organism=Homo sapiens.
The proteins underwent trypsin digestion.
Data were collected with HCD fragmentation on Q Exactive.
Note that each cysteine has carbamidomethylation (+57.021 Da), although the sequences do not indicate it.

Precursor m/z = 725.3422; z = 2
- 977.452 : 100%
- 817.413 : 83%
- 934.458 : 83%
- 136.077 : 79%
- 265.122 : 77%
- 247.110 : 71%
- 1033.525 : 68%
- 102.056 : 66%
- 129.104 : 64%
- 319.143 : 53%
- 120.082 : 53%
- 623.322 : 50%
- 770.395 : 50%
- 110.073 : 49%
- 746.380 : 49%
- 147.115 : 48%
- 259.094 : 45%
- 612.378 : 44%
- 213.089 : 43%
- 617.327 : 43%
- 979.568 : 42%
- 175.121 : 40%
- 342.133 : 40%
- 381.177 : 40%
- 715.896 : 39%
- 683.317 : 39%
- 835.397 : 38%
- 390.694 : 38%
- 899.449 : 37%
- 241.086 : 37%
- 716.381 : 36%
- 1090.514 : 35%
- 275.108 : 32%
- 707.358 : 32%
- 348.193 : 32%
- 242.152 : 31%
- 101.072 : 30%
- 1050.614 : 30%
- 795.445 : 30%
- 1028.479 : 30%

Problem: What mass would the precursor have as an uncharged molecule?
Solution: Taking the proton mass 1.00728 off the m/z and then multiplying by 2 gives 1448.670 Da.

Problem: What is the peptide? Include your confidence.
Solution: ETELCAEAEELR
Probability correct: 0.99

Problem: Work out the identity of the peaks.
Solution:
m/z 175.121: y1
m/z 617.327: y5
m/z 746.380: y6
m/z 817.413: y7
m/z 977.452: y8
m/z 1090.514: y9
m/z 213.089: b2-H2O
m/z 342.133: b3-H2O
m/z 102.056: a1

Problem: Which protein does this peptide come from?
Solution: Myosin-9 (MYH9, P35579), residues 892 to 903.

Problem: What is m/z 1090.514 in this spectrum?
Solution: The peak at m/z 1090.514 is the ion y9, which here means the last 9 residues (LCAEAEELR), charge 1+.

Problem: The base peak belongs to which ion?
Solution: The peak at m/z 977.452 is y8: the last 8 residues (CAEAEELR), charge 1+.

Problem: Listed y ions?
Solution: y1, y5, y6, y7, y8 and y9.